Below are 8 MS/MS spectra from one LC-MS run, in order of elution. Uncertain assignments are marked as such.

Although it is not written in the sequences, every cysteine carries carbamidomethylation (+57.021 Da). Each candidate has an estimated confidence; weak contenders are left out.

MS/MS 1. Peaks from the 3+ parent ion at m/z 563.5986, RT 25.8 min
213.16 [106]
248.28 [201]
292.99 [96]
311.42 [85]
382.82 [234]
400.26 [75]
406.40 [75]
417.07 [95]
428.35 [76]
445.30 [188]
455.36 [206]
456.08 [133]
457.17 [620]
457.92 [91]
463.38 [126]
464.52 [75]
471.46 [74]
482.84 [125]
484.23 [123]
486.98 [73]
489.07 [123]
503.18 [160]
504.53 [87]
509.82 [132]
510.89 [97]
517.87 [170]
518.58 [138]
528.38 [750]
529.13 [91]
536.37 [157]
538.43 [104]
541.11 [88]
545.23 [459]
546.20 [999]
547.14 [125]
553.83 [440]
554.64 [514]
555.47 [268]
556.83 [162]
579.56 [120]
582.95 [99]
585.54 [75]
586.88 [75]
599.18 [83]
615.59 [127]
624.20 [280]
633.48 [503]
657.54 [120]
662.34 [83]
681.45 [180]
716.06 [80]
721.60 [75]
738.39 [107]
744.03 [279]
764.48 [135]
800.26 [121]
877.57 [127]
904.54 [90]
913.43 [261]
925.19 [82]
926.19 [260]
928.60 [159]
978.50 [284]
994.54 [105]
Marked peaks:
y6 633.48
y8^2 +YE 463.38
b7 764.48
b7^2 382.82
Candidates, best first:
* LPSGYVM[Oxidation]YEANDVSK | fairly confident, 90%
Theoretical neutral mass: 1687.7763 Da
Bonds covered: 2 of 14
Residues whose order the peaks leave open: L1-M7, Y8-E9, A10-K15

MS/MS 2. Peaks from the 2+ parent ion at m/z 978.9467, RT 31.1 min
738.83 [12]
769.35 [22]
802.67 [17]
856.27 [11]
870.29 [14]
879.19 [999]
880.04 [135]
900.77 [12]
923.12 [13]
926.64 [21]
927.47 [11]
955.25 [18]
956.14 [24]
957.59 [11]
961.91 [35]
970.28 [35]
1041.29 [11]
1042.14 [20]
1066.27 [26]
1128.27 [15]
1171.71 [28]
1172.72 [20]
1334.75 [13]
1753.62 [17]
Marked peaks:
y10 1171.71
y16^2 879.19
b8-NH3 769.35
parent-H2O^2 970.28
y10+i 1172.72
Candidates, best first:
* LSPGPGNYPVYGCFEDGK | tentative, 60%

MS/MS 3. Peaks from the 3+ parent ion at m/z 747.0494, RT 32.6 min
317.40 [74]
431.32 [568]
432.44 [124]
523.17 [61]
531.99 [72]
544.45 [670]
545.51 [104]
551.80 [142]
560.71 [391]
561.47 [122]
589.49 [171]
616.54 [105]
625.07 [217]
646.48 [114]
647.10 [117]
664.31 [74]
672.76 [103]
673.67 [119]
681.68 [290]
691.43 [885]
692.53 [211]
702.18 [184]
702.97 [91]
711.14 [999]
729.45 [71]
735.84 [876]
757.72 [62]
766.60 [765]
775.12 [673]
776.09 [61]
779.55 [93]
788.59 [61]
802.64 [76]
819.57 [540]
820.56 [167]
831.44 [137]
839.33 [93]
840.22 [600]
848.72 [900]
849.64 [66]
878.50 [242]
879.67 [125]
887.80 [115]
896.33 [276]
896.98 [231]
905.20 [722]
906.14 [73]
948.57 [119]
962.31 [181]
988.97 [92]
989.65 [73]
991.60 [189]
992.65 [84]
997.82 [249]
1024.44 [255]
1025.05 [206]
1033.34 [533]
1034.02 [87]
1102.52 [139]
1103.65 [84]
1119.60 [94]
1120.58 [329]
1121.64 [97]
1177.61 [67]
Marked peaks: none
Candidates, best first: unidentified

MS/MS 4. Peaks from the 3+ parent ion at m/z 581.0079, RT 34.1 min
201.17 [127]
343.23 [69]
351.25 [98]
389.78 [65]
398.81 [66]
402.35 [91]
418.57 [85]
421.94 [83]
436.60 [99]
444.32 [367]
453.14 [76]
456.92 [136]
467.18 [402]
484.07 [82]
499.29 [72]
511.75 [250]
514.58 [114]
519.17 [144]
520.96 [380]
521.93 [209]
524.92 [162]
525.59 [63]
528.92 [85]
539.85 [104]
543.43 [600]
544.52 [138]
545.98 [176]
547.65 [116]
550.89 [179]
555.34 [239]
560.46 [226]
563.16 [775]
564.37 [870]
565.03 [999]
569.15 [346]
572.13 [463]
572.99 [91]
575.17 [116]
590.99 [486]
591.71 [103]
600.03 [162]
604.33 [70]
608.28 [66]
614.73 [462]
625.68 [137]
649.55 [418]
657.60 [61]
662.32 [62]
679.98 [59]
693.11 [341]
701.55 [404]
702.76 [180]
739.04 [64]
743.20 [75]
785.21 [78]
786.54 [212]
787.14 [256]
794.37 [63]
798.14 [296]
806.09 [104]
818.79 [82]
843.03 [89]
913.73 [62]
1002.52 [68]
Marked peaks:
y4 444.32
y5 +V 543.43
y6 +A 614.73
y7 +S 701.55
y13^2 679.98
b10^2 520.96
b11^2 +S 564.37
b12^2 +A 600.03
b13^2 +V 649.55
b14^2 +S 693.11
b16^2 +PL 798.14
y5-H2O 525.59
b12-H2O^2 590.99
parent-H2O^3 575.17
y5+i 544.52
Candidates, best first:
* GVLLKSDVDLSAVSPLK | confident, 99%
Theoretical neutral mass: 1740.0033 Da
Bonds covered: 7 of 16
Residues whose order the peaks leave open: G1-L4, K5-L10, P15-L16

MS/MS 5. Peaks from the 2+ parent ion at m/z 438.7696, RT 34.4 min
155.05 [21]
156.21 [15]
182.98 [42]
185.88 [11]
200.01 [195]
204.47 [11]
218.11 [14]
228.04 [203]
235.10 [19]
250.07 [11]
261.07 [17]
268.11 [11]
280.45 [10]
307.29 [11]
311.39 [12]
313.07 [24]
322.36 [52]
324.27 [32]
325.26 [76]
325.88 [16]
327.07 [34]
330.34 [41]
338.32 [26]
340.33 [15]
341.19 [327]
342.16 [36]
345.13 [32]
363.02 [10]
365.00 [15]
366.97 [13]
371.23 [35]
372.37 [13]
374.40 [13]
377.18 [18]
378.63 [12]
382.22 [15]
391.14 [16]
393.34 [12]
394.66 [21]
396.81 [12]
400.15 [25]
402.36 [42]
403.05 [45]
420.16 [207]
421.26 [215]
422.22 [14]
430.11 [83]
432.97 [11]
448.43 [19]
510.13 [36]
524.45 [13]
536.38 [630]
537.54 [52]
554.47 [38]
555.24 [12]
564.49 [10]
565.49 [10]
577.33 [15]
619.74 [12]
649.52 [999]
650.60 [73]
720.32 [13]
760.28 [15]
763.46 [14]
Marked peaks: none
Candidates, best first: unidentified

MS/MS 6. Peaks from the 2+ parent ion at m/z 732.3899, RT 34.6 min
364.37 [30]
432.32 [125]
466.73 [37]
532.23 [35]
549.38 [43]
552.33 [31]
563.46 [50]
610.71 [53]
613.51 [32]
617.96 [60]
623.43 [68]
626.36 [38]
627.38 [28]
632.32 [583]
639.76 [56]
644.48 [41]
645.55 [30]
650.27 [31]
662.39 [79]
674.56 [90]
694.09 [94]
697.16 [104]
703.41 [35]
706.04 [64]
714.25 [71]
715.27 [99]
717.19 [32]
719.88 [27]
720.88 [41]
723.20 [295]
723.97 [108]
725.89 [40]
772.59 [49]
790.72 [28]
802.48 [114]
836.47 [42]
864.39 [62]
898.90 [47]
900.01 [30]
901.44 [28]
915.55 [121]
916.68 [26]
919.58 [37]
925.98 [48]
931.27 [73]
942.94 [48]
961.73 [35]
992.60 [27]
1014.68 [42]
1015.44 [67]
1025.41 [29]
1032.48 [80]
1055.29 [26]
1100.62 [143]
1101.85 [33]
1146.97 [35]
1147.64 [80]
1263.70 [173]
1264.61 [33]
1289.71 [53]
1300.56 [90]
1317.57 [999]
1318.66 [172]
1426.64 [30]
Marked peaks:
y4 432.32
y6 +EI 674.56
y7 +Q 802.48
y8 +L 915.55
y10 +NA 1100.62
y11 +Y 1263.70
y11^2 632.32
b3 +TVY 364.37
b5 +NA 549.38
b6 +L 662.39
b8 +QE 919.58
b9 +I 1032.48
b10 +D 1147.64
b12 +GI 1317.57
b5-NH3 532.23
b6-H2O 644.48
b7-H2O 772.59
b8-H2O 901.44
b9-H2O 1014.68
b12-NH3 1300.56
a12 1289.71
parent-H2O^2 723.20
y8+i 916.68
y11+i 1264.61
b12+i 1318.66
Candidates, best first:
* TVYNALQEIDGIK | confident, 98%
Theoretical neutral mass: 1462.7668 Da
Bonds covered: 9 of 12
Residues whose order the peaks leave open: T1-V2, N4-A5, G11-I12

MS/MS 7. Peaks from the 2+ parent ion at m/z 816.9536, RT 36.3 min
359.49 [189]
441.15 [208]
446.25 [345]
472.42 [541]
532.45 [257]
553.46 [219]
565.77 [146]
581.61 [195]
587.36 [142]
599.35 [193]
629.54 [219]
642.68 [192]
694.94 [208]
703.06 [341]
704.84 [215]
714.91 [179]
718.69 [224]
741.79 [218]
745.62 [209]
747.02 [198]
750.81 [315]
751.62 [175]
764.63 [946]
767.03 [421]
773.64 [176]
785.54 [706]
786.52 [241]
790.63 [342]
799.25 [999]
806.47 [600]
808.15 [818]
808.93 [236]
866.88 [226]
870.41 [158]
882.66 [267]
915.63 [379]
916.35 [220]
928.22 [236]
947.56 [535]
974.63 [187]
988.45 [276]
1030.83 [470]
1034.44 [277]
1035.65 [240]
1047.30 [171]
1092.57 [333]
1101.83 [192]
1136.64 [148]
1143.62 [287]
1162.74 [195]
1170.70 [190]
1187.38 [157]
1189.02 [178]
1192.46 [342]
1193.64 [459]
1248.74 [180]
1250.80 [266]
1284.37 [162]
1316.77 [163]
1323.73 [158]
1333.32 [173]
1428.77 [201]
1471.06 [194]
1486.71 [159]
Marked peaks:
y3 +VLK 359.49
y4 +L 472.42
y6 +GI 642.68
y7 +V 741.79
y9 +SS 915.63
y10 +D 1030.83
y11 +A 1101.83
y12 +M[Oxidation] 1248.74
b5 532.45
b15 1486.71
b12-H2O 1143.62
parent-H2O^2 808.15
Candidates, best first:
* IGDVM[Oxidation]ADSSVGILVLK | fairly confident, 90%
Theoretical neutral mass: 1631.8804 Da
Bonds covered: 9 of 15
Residues whose order the peaks leave open: I1-V4, G11-I12, V14-L15

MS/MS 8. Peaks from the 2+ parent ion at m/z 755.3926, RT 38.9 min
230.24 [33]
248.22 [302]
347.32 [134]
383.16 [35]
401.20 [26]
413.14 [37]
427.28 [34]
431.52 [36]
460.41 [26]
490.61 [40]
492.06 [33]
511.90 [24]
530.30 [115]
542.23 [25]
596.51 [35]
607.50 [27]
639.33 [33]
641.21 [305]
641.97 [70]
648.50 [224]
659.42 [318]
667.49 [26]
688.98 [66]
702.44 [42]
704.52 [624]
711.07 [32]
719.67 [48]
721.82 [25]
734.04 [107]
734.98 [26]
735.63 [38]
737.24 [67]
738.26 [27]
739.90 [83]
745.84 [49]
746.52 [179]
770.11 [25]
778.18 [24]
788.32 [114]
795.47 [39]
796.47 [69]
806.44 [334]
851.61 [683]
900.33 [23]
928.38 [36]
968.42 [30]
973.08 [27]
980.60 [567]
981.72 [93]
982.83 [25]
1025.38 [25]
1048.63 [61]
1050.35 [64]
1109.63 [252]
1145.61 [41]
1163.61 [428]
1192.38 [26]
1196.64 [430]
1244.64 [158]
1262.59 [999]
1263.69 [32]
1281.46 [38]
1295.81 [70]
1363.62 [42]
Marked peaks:
y2 +TK 248.22
y3 +V 347.32
y4 +L 460.41
y5 +F 607.50
y6 +P 704.52
y7 +F 851.61
y8 +E 980.60
y9 +E 1109.63
y10 +S 1196.64
y11 +V 1295.81
y11^2 648.50
b4 401.20
b5 +E 530.30
b6 +E 659.42
b7 +F 806.44
b10 +PFL 1163.61
b11 +V 1262.59
b12 +T 1363.62
y2-H2O 230.24
b4-H2O 383.16
b7-H2O 788.32
b10-H2O 1145.61
b11-H2O 1244.64
parent-H2O^2 746.52
y8+i 981.72
b11+i 1263.69
Candidates, best first:
* VDVSEEFPFLVTK | confident, 99%
Theoretical neutral mass: 1508.7763 Da
Bonds covered: 11 of 12
Residues whose order the peaks leave open: V1-D2

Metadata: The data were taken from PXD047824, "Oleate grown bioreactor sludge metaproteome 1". The protease here was trypsin. How were the ions fragmented? By CID. Fragment masses are of low resolution, good to about 0.5 m/z.